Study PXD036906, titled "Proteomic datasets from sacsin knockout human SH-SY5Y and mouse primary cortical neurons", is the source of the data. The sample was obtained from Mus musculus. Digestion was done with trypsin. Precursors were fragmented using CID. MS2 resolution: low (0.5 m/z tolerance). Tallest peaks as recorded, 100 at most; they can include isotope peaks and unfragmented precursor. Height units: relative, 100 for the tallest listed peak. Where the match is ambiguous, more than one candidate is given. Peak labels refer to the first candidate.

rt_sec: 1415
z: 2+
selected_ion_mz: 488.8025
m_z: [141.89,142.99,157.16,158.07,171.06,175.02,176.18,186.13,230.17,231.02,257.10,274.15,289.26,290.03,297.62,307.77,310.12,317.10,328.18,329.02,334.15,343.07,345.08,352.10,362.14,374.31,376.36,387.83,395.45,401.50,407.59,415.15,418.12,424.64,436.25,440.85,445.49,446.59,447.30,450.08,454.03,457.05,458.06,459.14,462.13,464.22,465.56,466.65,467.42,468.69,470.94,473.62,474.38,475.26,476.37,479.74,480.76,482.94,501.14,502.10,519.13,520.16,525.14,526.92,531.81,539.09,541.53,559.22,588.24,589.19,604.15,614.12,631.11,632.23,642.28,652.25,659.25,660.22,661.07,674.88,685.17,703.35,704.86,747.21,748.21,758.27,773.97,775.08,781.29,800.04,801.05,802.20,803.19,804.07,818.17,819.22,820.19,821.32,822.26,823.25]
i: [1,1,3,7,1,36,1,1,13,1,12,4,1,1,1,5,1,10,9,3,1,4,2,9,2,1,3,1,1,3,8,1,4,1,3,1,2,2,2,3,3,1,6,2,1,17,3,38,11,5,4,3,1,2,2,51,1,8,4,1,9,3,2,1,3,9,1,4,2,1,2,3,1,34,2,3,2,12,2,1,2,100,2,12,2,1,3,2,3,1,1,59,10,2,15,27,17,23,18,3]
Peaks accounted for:
175.02 y1
274.15 y2
559.22 y5
660.22 y6
317.10 b1
418.12 b2
519.13 b3
632.23 b4
703.35 b5
257.10 y2-NH3
501.14 b3-H2O
479.74 p-H2O^2+
502.10 b3-H2O iso1
520.16 b3 iso1
661.07 y6 iso1
ID: (+229.16)-STTIAVR
Confidence: confident, 99%
Modified residues: a TMT 6/10/11-plex tag on the N-terminus; Error: -1.2 ppm; Intensity explained: 39%; Backbone bonds with an ion: 6 of 6; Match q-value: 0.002; Source protein: Protein unc-13 homolog A (Unc13a, Q4KUS2); Species: Mus musculus; Neutral mass: 975.590 Da